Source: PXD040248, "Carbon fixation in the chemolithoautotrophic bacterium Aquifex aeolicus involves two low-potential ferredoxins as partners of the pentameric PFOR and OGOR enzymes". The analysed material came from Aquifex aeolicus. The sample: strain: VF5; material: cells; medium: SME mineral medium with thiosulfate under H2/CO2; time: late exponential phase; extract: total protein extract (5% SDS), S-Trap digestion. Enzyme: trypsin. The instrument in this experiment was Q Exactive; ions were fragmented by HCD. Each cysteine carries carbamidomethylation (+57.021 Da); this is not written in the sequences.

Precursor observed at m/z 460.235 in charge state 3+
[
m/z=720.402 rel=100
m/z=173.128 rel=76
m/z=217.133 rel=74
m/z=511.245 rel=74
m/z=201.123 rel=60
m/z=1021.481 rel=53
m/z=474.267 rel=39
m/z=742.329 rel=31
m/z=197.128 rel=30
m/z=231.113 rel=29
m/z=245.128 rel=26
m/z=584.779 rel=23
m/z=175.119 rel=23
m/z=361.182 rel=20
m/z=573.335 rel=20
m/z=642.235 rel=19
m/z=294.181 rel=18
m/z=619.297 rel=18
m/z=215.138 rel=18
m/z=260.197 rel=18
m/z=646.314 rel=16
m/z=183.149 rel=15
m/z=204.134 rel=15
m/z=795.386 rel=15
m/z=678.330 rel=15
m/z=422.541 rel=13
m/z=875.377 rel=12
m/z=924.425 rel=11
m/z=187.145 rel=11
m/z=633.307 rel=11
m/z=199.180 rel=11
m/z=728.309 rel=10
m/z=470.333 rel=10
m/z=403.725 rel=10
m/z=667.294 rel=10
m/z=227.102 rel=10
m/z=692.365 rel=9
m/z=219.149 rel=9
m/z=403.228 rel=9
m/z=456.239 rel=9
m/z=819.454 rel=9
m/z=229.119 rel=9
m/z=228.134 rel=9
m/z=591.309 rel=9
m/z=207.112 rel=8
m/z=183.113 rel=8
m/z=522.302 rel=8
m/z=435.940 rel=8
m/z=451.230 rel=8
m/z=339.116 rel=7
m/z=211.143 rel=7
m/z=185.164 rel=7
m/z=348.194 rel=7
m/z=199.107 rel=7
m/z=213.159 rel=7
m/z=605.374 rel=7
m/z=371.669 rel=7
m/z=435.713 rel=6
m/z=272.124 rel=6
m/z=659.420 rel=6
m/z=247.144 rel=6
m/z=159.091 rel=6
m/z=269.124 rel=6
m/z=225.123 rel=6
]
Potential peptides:
1. IPFPEKDEEFK, probability 99%
Modifications: none | Theoretical neutral mass: 1377.6816 Da | Intensity explained: 23% | Cleavages seen: 7 of 10 | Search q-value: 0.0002 | Measured neutral mass: 1377.683 Da | Residues the ladder does not order: D7-E9, F10-K11
Ions assigned: 183.149 a2, 211.143 b2, 294.181 y2, 348.194 b6-NH3++, 422.541 y10+++, 511.245 y8++, 584.779 y9++, 633.307 y10++, 667.294 y5, 728.309 internal PEKDEE, 795.386 y6, 924.425 y7, 1021.481 y8